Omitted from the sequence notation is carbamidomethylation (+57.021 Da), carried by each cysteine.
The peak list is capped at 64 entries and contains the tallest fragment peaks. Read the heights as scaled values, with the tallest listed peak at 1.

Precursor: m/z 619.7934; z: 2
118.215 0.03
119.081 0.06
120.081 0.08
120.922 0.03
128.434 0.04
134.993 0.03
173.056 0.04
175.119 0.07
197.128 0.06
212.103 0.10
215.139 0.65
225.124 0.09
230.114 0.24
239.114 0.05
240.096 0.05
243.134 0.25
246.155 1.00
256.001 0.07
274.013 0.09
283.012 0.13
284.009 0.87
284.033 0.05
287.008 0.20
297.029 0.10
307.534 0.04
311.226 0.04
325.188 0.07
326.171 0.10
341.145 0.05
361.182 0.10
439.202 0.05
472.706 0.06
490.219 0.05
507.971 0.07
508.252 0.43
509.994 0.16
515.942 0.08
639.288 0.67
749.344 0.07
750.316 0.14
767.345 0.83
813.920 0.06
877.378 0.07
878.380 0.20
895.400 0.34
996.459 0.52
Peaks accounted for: 175.119: y(1)+ +R, 246.155: y(2)+ +A, 361.182: y(3)+ +D, 508.252: y(4)+ +F, 639.288: y(5)+ +M, 767.345: y(6)+ +Q, 895.400: y(7)+ +Q, 996.459: y(8)+ +T, 243.134: b(2)+ +EL, 749.344: y(6)-H2O+, 750.316: y(6)-NH3+, 878.380: y(7)-NH3+, 439.202: y(7)-H2O++, 490.219: y(8)-NH3++, 225.124: b(2)-H2O+, 326.171: b(3)-H2O+, 215.139: a(2)+, 212.103: TQ-H2O internal, 230.114: TQ internal, 120.081: immonium F
Possible peptides:
#1 ELTQQMFDAR (99%)
Monoisotopic mass: 1237.5761 Da
Error: -3.1 ppm
Intensity explained: 70%
Observed mass: 1237.572 Da
Stretches of unproven order: E1-L2

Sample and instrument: Sample source (organism): Homo sapiens. Precursor fragmentation: HCD.